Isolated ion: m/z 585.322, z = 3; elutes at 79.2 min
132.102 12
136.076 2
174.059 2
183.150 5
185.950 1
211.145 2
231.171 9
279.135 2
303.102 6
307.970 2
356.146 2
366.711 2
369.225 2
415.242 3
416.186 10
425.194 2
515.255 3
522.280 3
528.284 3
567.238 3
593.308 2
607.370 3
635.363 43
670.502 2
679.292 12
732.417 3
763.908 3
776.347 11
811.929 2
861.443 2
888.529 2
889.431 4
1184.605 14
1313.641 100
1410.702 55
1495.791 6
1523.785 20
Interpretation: IRDHLPPPEEEPLVL
Estimated probability: 99%
Theoretical neutral mass: 1752.9410 Da | Share of listed intensity explained: 84% | Backbone bonds with an ion: 10 of 14 | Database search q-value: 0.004 | Protein match: NADH-cytochrome b5 reductase 3 (CYB5R3, P00387) | Protein positions: 258-272 | Organism: Homo sapiens | Order taken from the database: I1-H4, P8-E9
Fragment assignments:
132.102 12 y1
136.076 2 n/a
174.059 2 n/a
183.150 5 internal-LP-CO
185.950 1 n/a
211.145 2 internal-LP
231.171 9 y2
279.135 2 n/a
303.102 6 n/a
307.970 2 n/a
356.146 2 internal-PEE
366.711 2 b6++
369.225 2 n/a
415.242 3 b7++
416.186 10 n/a
425.194 2 n/a
515.255 3 n/a
522.280 3 b4
528.284 3 b9++
567.238 3 n/a
593.308 2 n/a
607.370 3 a5
635.363 43 b5
670.502 2 n/a
679.292 12 internal-PPPEEE
732.417 3 b6
763.908 3 n/a
776.347 11 n/a
811.929 2 b14++
861.443 2 n/a
888.529 2 n/a
889.431 4 n/a
1184.605 14 b10
1313.641 100 b11
1410.702 55 b12
1495.791 6 a13
1523.785 20 b13

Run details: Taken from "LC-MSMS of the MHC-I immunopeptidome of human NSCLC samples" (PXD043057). Origin (species): Homo sapiens. The experiment did not involve protease digestion of the sample. The measurements were made on orbitrap.